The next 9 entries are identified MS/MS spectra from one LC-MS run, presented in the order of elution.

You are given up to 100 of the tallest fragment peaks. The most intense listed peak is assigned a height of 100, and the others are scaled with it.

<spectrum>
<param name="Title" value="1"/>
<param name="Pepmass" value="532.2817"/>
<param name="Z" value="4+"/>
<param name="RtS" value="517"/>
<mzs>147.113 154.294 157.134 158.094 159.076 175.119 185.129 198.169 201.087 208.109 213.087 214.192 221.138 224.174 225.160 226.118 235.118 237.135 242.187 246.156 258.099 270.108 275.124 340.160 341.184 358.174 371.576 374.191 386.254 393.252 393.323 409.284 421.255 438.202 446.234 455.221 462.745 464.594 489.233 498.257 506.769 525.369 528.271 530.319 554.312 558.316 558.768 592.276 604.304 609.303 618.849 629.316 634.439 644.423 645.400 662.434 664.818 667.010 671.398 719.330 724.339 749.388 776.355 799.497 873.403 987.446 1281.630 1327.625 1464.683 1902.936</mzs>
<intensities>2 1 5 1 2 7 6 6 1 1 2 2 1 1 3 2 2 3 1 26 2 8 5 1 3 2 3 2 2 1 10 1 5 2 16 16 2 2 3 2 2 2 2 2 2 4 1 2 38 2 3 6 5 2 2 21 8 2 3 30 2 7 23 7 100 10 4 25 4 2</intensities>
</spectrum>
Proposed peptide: KLAIVHHPDKNPGDASAEAR, probability 0.99
Theoretical neutral mass: 2125.1028 Da; Backbone bonds with an ion: 12 of 19
Peak labels: 157.134 internal-LA-CO, 158.094 y1-NH3, 159.076 internal-AS, 175.119 y1, 185.129 internal-LA, 201.087 internal-AE, 213.087 internal-PD, 214.192 a2, 224.174 b2-H2O, 225.160 b2-NH3, 235.118 internal-HP, 237.135 internal-VH, 242.187 b2, 246.156 y2, 270.108 internal-PGD, 275.124 internal-HH, 341.184 internal-PDK, 358.174 y3-NH3, 374.191 internal-VHH, 409.284 b4-NH3, 421.255 internal-AIVH, 446.234 y4, 455.221 internal-PDKN, 525.369 b5, 604.304 y6, 609.303 internal-PDKNPG, 618.849 b11-NH3^2, 634.439 a6, 644.423 b6-H2O, 645.400 b6-NH3, 662.434 b6, 719.330 y7, 724.339 y14-NH3^2, 776.355 y8, 799.497 b7, 873.403 y9, 987.446 y10, 1327.625 y13, 1464.683 y14

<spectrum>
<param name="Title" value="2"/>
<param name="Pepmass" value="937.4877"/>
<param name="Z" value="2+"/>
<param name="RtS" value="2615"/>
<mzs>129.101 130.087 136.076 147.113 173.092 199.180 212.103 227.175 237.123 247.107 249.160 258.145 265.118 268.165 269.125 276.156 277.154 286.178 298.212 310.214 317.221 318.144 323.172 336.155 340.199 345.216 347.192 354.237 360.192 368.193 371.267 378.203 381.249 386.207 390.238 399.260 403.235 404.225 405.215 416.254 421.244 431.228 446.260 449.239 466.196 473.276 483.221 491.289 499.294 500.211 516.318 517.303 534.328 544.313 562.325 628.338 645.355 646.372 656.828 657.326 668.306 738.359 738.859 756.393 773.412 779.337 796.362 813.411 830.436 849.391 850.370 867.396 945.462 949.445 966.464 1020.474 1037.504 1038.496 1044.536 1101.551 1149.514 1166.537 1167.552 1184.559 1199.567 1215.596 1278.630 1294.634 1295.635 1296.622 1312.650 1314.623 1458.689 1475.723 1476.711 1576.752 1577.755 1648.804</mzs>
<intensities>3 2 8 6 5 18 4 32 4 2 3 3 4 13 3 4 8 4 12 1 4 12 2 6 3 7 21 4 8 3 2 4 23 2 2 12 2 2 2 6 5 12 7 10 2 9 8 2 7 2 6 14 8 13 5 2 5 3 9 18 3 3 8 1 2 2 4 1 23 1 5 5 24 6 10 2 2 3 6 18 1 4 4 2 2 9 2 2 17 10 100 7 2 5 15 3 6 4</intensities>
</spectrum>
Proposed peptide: LLATYPNGVDGQQAVAEK, probability 0.99
Theoretical neutral mass: 1872.9581 Da; Backbone bonds with an ion: 15 of 17
Peak labels: 129.101 y1-H2O, 130.087 y1-NH3, 136.076 imm. Y, 147.113 y1, 173.092 internal-AT, 199.180 a2, 212.103 internal-PN, 227.175 b2, 237.123 internal-TY-CO, 247.107 internal-TY-H2O, 258.145 y2-H2O, 265.118 internal-TY, 268.165 internal-LAT-H2O, 269.125 internal-PNG, 276.156 y2, 286.178 internal-LAT, 298.212 b3, 318.144 internal-ATY-H2O, 336.155 internal-ATY, 347.192 y3, 368.193 internal-PNGV, 371.267 a4, 381.249 b4-H2O, 399.260 b4, 446.260 y4, 449.239 internal-LATY, 483.221 internal-PNGVD, 534.328 a5, 544.313 b5-H2O, 562.325 b5, 645.355 y6, 656.828 y13^2, 738.359 y14^2, 756.393 b7-NH3, 773.412 b7, 813.411 b8-NH3, 830.436 b8, 945.462 y9, 1044.536 b10, 1101.551 b11, 1215.596 y12, 1294.634 y13-H2O, 1312.650 y13, 1458.689 y14-NH3, 1475.723 y14, 1576.752 y15

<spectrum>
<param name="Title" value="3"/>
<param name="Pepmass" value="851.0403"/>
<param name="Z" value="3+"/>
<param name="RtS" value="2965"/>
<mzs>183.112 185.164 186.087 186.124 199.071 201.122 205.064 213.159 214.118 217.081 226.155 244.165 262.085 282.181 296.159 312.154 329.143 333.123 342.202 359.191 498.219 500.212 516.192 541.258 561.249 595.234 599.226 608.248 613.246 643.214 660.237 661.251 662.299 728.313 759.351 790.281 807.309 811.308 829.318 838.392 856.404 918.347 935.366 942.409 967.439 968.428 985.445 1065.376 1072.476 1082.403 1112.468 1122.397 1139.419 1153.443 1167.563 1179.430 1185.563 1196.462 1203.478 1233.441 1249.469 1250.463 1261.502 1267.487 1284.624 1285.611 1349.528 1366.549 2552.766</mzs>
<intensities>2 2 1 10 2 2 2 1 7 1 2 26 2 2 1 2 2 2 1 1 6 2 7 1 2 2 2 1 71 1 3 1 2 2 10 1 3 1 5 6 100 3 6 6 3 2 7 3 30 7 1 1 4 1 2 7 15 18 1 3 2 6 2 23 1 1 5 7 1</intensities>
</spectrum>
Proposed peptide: NVDNGC(cam)FQM(ox)GGAVLSEPPTSDDPK, probability 0.99
Theoretical neutral mass: 2550.1003 Da; Backbone bonds with an ion: 18 of 23
Peak labels: 183.112 internal-LS-H2O, 185.164 internal-VL-CO, 186.087 internal-GGA, 186.124 a2, 199.071 internal-SE-H2O, 201.122 internal-LS, 205.064 internal-M(ox)G, 213.159 internal-VL, 214.118 b2, 217.081 internal-SE, 226.155 y2-H2O, 244.165 y2, 262.085 internal-M(ox)GG, 296.159 internal-PPT, 329.143 b3, 333.123 internal-QM(ox)G, 359.191 y3, 498.219 internal-PPTSD, 500.212 b5, 516.192 internal-PTSDD, 561.249 y5, 613.246 internal-PPTSDD, 643.214 b6-NH3, 660.237 b6, 662.299 y6, 759.351 y7, 790.281 b7-NH3, 807.309 b7, 838.392 y8-H2O, 856.404 y8, 918.347 b8-NH3, 935.366 b8, 967.439 y9-H2O, 968.428 y9-NH3, 985.445 y9, 1065.376 b9-NH3, 1072.476 y10, 1082.403 b9, 1122.397 b10-NH3, 1139.419 b10, 1167.563 y11-H2O, 1179.430 b11-NH3, 1185.563 y11, 1203.478 b12-CH4SO, 1249.469 b12-H2O, 1250.463 b12-NH3, 1267.487 b12, 1284.624 y12, 1349.528 b13-NH3, 1366.549 b13

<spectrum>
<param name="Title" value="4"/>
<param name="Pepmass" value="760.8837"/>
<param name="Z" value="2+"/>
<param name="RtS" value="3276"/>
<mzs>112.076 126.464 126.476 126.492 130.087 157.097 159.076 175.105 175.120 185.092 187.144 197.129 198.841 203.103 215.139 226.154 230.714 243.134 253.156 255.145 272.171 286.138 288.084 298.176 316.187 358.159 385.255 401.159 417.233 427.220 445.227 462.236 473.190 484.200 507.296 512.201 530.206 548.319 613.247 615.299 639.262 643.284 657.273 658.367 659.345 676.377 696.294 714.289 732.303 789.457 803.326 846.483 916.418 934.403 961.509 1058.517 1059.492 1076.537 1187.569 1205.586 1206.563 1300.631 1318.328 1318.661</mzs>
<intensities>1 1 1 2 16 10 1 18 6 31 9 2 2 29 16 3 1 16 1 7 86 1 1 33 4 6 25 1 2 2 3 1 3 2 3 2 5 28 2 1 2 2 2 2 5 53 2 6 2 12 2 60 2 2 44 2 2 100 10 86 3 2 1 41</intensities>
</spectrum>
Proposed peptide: TTLEDDGIQYIPR, probability 0.99
Theoretical neutral mass: 1519.7518 Da; Backbone bonds with an ion: 11 of 12
Peak labels: 175.105 a2, 175.120 y1, 185.092 b2-H2O, 187.144 internal-TL-CO, 197.129 internal-TL-H2O, 203.103 b2, 215.139 internal-TL, 243.134 internal-LE, 255.145 y2-NH3, 272.171 y2, 286.138 internal-DGI, 288.084 internal-DDG, 298.176 b3-H2O, 316.187 b3, 358.159 internal-LED, 385.255 y3, 417.233 a4, 427.220 b4-H2O, 445.227 b4, 462.236 internal-GIQY, 473.190 internal-LEDD, 548.319 y4, 657.273 b6-H2O, 659.345 y5-NH3, 676.377 y5, 714.289 b7-H2O, 732.303 b7, 789.457 y6, 846.483 y7, 961.509 y8, 1058.517 y9-H2O, 1076.537 y9, 1187.569 y10-H2O, 1205.586 y10, 1318.661 y11

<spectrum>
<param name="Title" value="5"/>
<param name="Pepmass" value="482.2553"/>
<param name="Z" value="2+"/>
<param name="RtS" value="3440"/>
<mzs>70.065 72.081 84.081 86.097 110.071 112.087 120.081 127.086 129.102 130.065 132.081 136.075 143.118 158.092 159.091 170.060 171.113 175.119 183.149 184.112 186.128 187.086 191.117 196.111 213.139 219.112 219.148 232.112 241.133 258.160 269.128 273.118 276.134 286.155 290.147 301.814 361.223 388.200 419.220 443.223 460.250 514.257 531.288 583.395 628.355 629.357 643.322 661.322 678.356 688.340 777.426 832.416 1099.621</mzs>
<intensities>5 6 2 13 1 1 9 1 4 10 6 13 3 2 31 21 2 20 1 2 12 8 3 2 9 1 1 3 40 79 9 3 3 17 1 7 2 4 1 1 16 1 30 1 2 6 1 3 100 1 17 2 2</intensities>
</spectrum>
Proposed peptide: WVFAGLDR, probability 0.99
Theoretical neutral mass: 962.4974 Da; Backbone bonds with an ion: 6 of 7
Peak labels: 72.081 imm. V, 86.097 imm. L/I, 112.087 imm. R-NH3, 120.081 imm. F, 143.118 internal-GL-CO, 158.092 y1-NH3, 159.091 imm. W, 171.113 internal-GL, 175.119 y1, 191.117 internal-FA-CO, 219.112 internal-FA, 258.160 a2, 273.118 y2-NH3, 276.134 internal-FAG, 286.155 b2, 290.147 y2, 443.223 y4-NH3, 460.250 y4, 514.257 y5-NH3, 531.288 y5, 678.356 y6, 777.426 y7

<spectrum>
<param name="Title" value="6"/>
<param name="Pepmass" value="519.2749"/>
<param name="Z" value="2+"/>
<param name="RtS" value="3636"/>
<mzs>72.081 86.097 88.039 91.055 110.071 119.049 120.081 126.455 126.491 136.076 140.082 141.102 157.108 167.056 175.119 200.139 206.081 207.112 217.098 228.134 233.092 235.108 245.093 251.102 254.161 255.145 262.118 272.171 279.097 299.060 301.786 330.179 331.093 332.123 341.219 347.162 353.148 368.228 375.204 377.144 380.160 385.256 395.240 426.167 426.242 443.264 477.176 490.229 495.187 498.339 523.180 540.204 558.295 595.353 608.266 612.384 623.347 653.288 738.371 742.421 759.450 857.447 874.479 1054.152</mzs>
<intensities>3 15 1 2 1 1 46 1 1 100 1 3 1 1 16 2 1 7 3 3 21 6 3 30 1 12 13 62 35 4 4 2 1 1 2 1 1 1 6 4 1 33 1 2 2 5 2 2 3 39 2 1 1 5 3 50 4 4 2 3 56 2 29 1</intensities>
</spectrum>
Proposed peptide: YDFNLIPR, probability 0.99
Theoretical neutral mass: 1036.5342 Da; Backbone bonds with an ion: 7 of 7
Peak labels: 86.097 imm. L/I, 88.039 imm. D, 120.081 imm. F, 136.076 imm. Y, 157.108 y1-H2O, 175.119 y1, 200.139 internal-NL-CO, 228.134 internal-NL, 251.102 a2, 254.161 y2-H2O, 255.145 y2-NH3, 262.118 internal-FN, 272.171 y2, 279.097 b2, 341.219 internal-NLI, 368.228 y3-NH3, 375.204 internal-FNL, 377.144 internal-DFN, 385.256 y3, 426.167 b3, 490.229 internal-DFNL, 498.339 y4, 523.180 b4-NH3, 540.204 b4, 595.353 y5-NH3, 612.384 y5, 653.288 b5, 742.421 y6-NH3, 759.450 y6, 857.447 y7-NH3, 874.479 y7

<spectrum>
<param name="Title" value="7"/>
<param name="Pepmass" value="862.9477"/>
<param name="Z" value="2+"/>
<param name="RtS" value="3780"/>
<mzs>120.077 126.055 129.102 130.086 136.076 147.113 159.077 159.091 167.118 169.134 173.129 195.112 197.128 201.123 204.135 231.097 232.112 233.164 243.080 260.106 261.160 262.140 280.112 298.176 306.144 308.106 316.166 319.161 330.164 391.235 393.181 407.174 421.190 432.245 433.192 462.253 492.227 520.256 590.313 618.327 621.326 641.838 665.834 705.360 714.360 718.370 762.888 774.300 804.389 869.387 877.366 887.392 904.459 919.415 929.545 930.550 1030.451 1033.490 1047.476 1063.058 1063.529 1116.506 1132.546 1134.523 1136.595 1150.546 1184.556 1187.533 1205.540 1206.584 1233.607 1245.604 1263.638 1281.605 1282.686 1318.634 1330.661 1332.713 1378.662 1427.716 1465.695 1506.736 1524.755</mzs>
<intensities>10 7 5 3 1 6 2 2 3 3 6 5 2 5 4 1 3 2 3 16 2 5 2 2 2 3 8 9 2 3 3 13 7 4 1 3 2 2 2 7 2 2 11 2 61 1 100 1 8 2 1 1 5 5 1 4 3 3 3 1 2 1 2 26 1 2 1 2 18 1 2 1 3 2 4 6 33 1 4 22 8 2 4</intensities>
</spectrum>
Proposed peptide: SLPPPVTEWQQSIDK, probability 0.99
Theoretical neutral mass: 1723.8781 Da; Backbone bonds with an ion: 11 of 14
Peak labels: 129.102 y1-H2O, 130.086 y1-NH3, 147.113 y1, 159.091 imm. W, 167.118 internal-PP-CO, 169.134 internal-PV-CO, 173.129 a2, 195.112 internal-PP, 197.128 internal-PV, 201.123 b2, 231.097 internal-TE, 262.140 y2, 298.176 b3, 330.164 internal-VTE, 391.235 internal-PPPV, 462.253 y4, 590.313 y5, 621.326 internal-PPPVTE, 665.834 y11^2, 705.360 y12-H2O^2, 714.360 y12^2, 718.370 y6, 762.888 y13^2, 904.459 y7, 1033.490 y8, 1233.607 y10, 1263.638 b11, 1330.661 y11, 1427.716 y12, 1524.755 y13

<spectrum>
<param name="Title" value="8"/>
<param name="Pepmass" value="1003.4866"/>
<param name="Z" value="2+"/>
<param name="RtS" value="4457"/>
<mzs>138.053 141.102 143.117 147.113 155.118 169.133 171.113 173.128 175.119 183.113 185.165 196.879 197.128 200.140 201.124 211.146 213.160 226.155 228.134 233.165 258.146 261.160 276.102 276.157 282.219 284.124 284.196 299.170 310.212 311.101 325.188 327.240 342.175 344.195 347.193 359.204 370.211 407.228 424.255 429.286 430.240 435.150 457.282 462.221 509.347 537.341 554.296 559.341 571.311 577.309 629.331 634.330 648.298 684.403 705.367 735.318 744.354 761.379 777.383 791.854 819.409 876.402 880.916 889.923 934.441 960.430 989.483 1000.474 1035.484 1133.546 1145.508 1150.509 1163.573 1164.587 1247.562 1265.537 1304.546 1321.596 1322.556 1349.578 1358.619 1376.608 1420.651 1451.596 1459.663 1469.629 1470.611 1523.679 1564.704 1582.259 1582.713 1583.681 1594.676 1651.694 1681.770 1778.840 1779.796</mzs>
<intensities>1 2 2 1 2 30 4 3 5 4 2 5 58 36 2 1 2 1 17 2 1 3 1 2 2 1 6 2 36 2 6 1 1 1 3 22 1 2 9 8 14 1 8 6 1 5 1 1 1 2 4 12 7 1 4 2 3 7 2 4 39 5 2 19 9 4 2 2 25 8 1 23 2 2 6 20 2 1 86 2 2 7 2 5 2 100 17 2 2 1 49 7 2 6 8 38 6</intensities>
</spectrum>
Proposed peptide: GIIAGAM(ox)ENGSLDLWDAEK, probability 0.90
Theoretical neutral mass: 2004.9463 Da; Backbone bonds with an ion: 15 of 18
Peak labels: 143.117 a2, 147.113 y1, 171.113 b2, 258.146 y2-H2O, 276.157 y2, 284.196 b3, 347.193 y3, 462.221 y4, 648.298 y5, 744.354 y6-NH3, 761.379 y6, 876.402 y7, 989.483 y8, 1133.546 y10, 1358.619 y12-H2O, 1376.608 y12, 1459.663 y13-CH4SO, 1523.679 y13, 1594.676 y14, 1651.694 y15
Likely co-fragmented peptide: NIPVIFGDDTNGGAGFAPSR/2 at m/z 1002.99, with 175.119 y1, 228.134 b2, 325.188 b3, 359.204 y3, 424.255 b4, 430.240 y4, 537.341 b5, 577.309 y5, 634.330 y6, 684.403 b6, 705.367 y7, 819.409 y9

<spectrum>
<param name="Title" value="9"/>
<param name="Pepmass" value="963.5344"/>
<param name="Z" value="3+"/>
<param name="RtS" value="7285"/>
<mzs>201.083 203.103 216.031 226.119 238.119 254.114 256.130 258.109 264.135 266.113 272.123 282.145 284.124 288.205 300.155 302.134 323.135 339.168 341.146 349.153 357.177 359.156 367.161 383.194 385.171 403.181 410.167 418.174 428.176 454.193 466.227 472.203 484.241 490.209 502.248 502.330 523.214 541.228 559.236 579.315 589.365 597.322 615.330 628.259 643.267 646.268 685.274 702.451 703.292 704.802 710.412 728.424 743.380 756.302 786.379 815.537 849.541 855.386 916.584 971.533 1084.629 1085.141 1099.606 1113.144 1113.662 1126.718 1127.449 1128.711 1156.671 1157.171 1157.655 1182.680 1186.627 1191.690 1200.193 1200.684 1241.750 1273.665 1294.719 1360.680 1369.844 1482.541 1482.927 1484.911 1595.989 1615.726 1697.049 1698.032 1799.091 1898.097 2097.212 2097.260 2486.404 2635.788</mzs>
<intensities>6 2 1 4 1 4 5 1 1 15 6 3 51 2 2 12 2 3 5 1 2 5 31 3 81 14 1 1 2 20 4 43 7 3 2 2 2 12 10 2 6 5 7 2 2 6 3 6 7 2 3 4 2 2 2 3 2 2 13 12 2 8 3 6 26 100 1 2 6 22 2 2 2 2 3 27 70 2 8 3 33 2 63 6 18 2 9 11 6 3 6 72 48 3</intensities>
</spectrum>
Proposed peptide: (ac)-ASTTSSSGAPTTTTIIKDPITLLSTILR, probability 0.99
Theoretical neutral mass: 2887.5754 Da; Backbone bonds with an ion: 20 of 27
Peak labels: 201.083 b2, 203.103 internal-TT, 226.119 internal-GAP, 282.145 internal-PTT-H2O, 284.124 b3-H2O, 288.205 y2, 300.155 internal-PTT, 302.134 b3, 385.171 b4-H2O, 403.181 b4, 472.203 b5-H2O, 490.209 b5, 502.248 internal-PTTTT, 502.330 y4, 559.236 b6-H2O, 589.365 y5, 615.330 internal-PTTTTI, 646.268 b7-H2O, 702.451 y6, 703.292 b8-H2O, 815.537 y7, 916.584 y8, 1084.629 y20^2, 1113.144 y21^2, 1126.718 y10, 1156.671 y22^2, 1191.690 y23-NH3^2, 1200.193 y23^2, 1241.750 y11, 1369.844 y12, 1482.927 y13, 1595.989 y14, 1697.049 y15, 2097.260 y19, 2486.404 y24

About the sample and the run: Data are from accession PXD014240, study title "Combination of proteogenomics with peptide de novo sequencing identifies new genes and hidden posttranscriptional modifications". Taxonomy: Sordaria macrospora. Sample details: strain: R19027 (wild type); genotype: wild type; genome: PRJNA391581; material: mycelium; time: 7 days; medium: BMM liquid medium; method: trypsin digestion, pH 8. Enzymatic digestion was performed using trypsin.